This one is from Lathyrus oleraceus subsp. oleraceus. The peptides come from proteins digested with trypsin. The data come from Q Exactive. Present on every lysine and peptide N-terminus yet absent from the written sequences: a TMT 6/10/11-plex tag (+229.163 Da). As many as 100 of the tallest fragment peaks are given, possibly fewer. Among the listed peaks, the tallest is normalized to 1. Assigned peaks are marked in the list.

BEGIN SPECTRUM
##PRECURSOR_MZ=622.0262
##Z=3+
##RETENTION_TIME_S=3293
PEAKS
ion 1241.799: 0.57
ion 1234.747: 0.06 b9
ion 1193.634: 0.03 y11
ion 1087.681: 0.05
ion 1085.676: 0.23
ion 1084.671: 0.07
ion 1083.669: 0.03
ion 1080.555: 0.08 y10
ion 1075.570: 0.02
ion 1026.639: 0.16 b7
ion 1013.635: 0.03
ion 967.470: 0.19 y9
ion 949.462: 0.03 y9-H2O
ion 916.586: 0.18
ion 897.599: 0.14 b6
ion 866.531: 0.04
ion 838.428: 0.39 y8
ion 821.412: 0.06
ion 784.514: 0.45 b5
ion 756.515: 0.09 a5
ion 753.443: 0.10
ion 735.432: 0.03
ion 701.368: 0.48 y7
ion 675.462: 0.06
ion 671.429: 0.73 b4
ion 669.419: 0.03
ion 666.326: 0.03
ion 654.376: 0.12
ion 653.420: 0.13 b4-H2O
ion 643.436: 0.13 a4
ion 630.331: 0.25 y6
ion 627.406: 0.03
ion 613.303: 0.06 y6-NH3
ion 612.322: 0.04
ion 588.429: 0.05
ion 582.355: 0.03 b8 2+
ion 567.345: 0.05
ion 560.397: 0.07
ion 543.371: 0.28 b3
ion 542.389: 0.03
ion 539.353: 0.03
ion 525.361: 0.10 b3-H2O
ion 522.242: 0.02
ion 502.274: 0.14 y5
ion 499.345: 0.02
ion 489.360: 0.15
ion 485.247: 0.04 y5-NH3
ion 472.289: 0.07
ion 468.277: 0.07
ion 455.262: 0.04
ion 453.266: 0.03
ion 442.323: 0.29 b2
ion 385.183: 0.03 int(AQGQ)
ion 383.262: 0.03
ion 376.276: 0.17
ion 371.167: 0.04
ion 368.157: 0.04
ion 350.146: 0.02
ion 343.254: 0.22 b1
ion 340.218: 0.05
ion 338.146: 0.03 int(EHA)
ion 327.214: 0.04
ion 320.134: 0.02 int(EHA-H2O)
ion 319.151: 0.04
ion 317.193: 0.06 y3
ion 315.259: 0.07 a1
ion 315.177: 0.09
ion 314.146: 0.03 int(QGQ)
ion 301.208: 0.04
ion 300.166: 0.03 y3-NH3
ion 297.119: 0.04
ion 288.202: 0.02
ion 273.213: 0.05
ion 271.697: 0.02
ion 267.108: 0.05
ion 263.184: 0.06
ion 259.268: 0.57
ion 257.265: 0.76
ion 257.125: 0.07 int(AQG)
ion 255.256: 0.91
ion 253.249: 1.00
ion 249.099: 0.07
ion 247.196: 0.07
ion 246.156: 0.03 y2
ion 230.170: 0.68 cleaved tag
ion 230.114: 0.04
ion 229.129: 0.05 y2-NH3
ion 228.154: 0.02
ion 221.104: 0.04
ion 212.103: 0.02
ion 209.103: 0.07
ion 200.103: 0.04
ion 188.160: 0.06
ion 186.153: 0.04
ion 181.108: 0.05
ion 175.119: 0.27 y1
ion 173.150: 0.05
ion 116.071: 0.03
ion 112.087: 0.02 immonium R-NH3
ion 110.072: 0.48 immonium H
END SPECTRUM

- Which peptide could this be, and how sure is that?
  LVTQLLEHAQGQAAR
Confidence in the match: high, 99%

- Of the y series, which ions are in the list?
  y1, y2, y3, y5, y6, y7, y8, y9, y10 and y11.

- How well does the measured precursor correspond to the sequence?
  theoretical_mz=622.0249; error=+2.1 ppm.

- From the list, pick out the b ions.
  b1, b2, b3, b4, b5, b6, b7, b8 and b9.